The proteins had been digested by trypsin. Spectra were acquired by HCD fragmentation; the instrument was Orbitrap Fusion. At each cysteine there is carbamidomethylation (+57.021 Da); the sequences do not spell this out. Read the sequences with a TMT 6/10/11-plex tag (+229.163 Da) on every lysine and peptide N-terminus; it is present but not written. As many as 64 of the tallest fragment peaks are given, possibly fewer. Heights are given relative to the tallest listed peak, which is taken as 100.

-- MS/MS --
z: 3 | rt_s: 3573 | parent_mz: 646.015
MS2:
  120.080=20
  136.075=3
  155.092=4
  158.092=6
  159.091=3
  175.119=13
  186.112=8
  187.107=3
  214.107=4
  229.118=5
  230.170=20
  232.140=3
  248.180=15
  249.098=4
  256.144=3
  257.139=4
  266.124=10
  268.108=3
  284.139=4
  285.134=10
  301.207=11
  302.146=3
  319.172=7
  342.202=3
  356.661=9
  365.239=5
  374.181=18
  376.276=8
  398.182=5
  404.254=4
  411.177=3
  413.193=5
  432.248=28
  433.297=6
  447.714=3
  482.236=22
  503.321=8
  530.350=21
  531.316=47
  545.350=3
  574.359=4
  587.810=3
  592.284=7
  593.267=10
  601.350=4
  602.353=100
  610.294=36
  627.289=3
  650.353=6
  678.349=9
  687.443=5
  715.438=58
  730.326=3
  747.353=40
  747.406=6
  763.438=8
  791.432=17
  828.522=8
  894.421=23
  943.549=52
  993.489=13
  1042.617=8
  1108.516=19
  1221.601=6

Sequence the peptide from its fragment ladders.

Since the precursor at m/z 646.015 has charge 3+, its neutral mass is 1935.023 Da.

The y ions, taken from the C-terminus, build up from water plus a proton (19.018):
y1 175.119: +156.101 = R
y2 232.140: +57.021 = G
y3 319.172: +87.032 = S
y4 482.236: +163.064 = Y
y5 610.294: +128.058 = Q
y6 747.353: +137.059 = H
y7 894.421: +147.068 = F
y8 993.489: +99.068 = V
y9 1108.516: +115.027 = D
y10 1221.601: +113.085 = L/I
MH+ exceeds the last y ion by 714.43, corresponding to a gap, not read here

The b series is read from the N-terminus and starts from a proton (1.007):
b1 301.207: +300.200 = A with the terminal +229.16
b2 432.248: +131.041 = M
b3 531.316: +99.068 = V
b4 602.353: +71.037 = A
b5 715.438: +113.085 = L/I
b6 828.522: +113.084 = L/I
b7 943.549: +115.027 = D
b8 1042.617: +99.068 = V

We match the spectrum to AMVALIDVFHQYSGR, calculated mass 1935.024 Da. The ladders do not distinguish L from I.

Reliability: firm, 99%
Peak identities: 175.12 y1+; 232.14 y2+; 319.17 y3+; 482.24 y4+; 610.29 y5+; 747.35 y6+; 374.18 y6++; 894.42 y7+; 447.71 y7++; 993.49 y8+; 1108.52 y9+; 1221.60 y10+; 301.21 b1+; 432.25 b2+; 531.32 b3+; 602.35 b4+; 715.44 b5+; 828.52 b6+; 943.55 b7+; 1042.62 b8+; 158.09 y1-NH3+; 302.15 y3-NH3+; 592.28 y5-H2O+; 593.27 y5-NH3+; 730.33 y6-NH3+; 404.25 a2+; 503.32 a3+; 574.36 a4+; 687.44 a5+; 229.12 int(ID); 257.14 int(FH-CO); 266.12 int(HQ); 285.13 int(FH); 342.20 int(LID); 413.19 int(FHQ); 120.08 immonium F; 136.08 immonium Y; 230.17 whole tag